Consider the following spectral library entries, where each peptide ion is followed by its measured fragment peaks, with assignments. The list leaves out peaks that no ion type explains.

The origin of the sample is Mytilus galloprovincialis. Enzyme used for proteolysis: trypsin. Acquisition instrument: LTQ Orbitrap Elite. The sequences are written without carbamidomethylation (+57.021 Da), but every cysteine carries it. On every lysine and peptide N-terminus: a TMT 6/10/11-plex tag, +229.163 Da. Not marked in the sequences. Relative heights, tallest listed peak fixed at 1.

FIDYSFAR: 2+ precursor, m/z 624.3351
112.0866,0.07 [imm R-NH3]
120.0806,0.67 [imm F]
136.0757,0.31 [imm Y]
158.0925,0.23 [y1-NH3]
175.1189,0.65 [y1]
207.1130,0.09 [int SF-CO]
229.1181,0.06 [int ID]
229.1292,0.20 [y2-NH3]
230.1703,0.82 [whole tag]
235.1077,0.05 [int SF]
246.1560,0.07 [y2]
251.1025,0.16 [int YS]
279.0978,0.07 [int DY]
348.1179,0.05 [int DYS-H2O]
349.2436,0.21 [a1]
366.1299,0.09 [int DYS]
376.2006,0.08 [y3-NH3]
377.2386,0.26 [b1]
393.2238,0.04 [y3]
462.3272,0.05 [a2]
463.2283,0.03 [y4-NH3]
480.2545,0.06 [y4]
490.3228,0.16 [b2]
605.3497,1.00 [b3]
626.2937,0.04 [y5-NH3]
643.3196,0.75 [y5]
740.4172,0.07 [a4]
741.3198,0.05 [y6-NH3]
758.3477,0.12 [y6]
768.4139,0.27 [b4]
827.4479,0.08 [a5]
837.4343,0.14 [b5-H2O]
855.4443,0.28 [b5]
871.4365,0.10 [y7]
Confidence: high

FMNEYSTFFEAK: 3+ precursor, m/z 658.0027
102.0548,0.12 [imm E]
120.0809,1.00 [imm F]
136.0755,0.82 [imm Y]
230.1701,0.35 [whole tag]
376.2755,0.19 [y1]
447.3129,0.35 [y2]
508.2790,0.20 [b2]
576.3572,0.15 [y3]
622.3224,0.40 [b3]
723.3713,0.30 [a4]
723.4226,0.18 [y4]
751.3666,0.83 [b4]
914.4223,0.19 [b5]
Confidence: high